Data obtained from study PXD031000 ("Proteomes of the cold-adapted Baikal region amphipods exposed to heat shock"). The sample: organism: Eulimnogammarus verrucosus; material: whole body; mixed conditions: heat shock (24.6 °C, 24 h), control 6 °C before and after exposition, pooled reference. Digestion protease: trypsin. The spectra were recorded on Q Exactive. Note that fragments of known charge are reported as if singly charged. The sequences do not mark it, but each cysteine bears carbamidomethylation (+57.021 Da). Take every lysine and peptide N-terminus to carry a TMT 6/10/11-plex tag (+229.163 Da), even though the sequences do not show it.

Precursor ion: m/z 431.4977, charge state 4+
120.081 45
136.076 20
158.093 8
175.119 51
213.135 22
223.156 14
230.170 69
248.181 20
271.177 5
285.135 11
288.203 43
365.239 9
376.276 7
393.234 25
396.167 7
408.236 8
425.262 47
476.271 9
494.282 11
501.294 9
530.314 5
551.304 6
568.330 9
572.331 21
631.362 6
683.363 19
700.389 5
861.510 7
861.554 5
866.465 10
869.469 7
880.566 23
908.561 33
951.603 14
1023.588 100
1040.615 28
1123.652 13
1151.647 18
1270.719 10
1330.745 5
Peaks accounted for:
ion	m/z
imm. F	120.08
imm. Y	136.08
y1-17	158.09
y1	175.12
y3(2+)	213.14
whole tag	230.17
y2-17	271.18
FH internal	285.14
y2	288.20
a1	365.24
b1	393.23
y3-17	408.24
y3	425.26
b2-18	476.27
b2	494.28
GKD internal	530.31
b3	551.30
y4	572.33
TGKD internal	631.36
y5-17	683.36
y5	700.39
a4	880.57
b4	908.56
b5	1023.59
a6	1123.65
b6	1151.65
y9	1330.75
Interpretation: YTGKDQFHIR
Est. probability: 99%
Elemental formula: C73[13C]8H125N19[15N]2O20; Calculated monoisotopic mass: 1721.9619 Da; Explained intensity: 81%; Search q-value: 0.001; Precursor neutral mass: 1721.962 Da